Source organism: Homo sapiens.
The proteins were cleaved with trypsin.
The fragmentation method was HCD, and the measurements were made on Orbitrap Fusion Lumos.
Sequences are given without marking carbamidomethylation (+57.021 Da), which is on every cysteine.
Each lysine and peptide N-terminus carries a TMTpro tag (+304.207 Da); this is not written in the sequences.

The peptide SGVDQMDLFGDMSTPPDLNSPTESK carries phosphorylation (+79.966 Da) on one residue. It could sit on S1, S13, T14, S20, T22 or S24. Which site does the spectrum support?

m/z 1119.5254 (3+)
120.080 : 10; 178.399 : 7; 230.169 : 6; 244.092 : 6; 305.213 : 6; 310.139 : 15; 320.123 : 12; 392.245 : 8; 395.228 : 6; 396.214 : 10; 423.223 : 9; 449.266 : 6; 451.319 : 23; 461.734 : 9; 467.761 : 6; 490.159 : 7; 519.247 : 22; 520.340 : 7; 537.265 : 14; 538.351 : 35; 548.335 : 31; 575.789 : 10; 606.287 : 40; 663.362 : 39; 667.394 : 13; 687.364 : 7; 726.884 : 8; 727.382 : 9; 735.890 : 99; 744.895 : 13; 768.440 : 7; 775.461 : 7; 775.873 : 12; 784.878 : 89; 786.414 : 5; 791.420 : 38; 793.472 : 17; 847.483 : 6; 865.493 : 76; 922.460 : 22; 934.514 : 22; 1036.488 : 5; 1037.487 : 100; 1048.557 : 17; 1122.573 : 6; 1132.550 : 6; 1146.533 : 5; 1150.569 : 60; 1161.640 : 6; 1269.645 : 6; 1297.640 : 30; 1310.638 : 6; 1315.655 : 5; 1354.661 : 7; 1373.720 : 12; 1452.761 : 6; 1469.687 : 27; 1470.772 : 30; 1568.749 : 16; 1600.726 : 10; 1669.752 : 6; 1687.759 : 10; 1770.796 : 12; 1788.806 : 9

S20 bears the modification, and the peptide is SGVDQMDLFGDMSTPPDLNS(ph)PTESK. The signal assigned to y4 at 768.440 and y5 at 865.493 is compatible with S20 and not with T22. With the modification on S20 there is a fit to y2 at 538.351, y3 at 667.394 and y5 at 865.493; with it on S24 there is not. Putting the modification on S20 matches y11^2 at 784.878, y11 at 1568.749 and b14 at 1788.806; putting it on T14 does not.

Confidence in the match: 99%
What each peak is:
* 120.080 = imm F
* 244.092 = internal-DQ
* 305.213 = cleaved tag
* 310.139 = internal-PPD
* 320.123 = internal-FGD
* 392.245 = b1
* 423.223 = internal-PPDL
* 449.266 = b2
* 451.319 = y1
* 467.761 = y6-H3PO4^2
* 490.159 = internal-DQMD
* 520.340 = a3
* 537.265 = internal-PPDLN
* 538.351 = y2
* 548.335 = b3
* 663.362 = b4
* 667.394 = y3
* 687.364 = y10-H3PO4^2
* 735.890 = y11-H3PO4^2
* 768.440 = y4
* 775.873 = y11-H2O^2
* 784.878 = y11^2
* 786.414 = y12-H3PO4^2
* 791.420 = b5
* 847.483 = y5-H2O
* 865.493 = y5
* 922.460 = b6
* 934.514 = y6-H3PO4
* 1037.487 = b7
* 1048.557 = y7-H3PO4
* 1122.573 = a8
* 1132.550 = b8-H2O
* 1146.533 = y7
* 1150.569 = b8
* 1161.640 = y8-H3PO4
* 1269.645 = a9
* 1297.640 = b9
* 1354.661 = b10
* 1373.720 = y10-H3PO4
* 1469.687 = b11
* 1470.772 = y11-H3PO4
* 1568.749 = y11
* 1600.726 = b12
* 1669.752 = b13-H2O
* 1687.759 = b13
* 1770.796 = b14-H2O
* 1788.806 = b14